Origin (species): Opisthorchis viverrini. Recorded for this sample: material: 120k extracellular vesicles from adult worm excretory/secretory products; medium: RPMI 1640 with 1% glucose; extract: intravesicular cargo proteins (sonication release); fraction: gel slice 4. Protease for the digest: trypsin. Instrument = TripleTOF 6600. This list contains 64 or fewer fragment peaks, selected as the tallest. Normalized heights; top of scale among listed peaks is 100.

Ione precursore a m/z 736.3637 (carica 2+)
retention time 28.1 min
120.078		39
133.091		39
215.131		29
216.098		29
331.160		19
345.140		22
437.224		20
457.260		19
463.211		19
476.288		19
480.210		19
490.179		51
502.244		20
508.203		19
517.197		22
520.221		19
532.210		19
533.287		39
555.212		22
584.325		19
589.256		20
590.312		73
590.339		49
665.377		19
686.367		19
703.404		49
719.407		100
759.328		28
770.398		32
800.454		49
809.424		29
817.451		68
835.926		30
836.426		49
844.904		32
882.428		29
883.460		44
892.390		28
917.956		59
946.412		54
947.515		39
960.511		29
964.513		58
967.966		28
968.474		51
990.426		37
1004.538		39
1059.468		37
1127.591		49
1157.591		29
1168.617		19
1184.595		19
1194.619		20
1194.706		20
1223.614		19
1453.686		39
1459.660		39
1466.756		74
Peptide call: ESAGYFNLGGSLTR
Probability correct: 0.99
Calculated mass: 1470.7103 Da
Bond coverage: 8 of 13
Fragment annotation: 817.45 is y8; 964.51 is y9; 490.18 is b5-H2O; 590.34 is y6; 703.40 is y7; 800.45 is y8-NH3; 1127.59 is y10; 947.52 is y9-NH3; 120.08 is immonium F; 533.29 is y5; 882.43 is b8; 216.10 is internal SAG; 345.14 is b4; 508.20 is b5; 476.29 is y4; 480.21 is a5; 686.37 is y7-NH3; 1184.60 is y11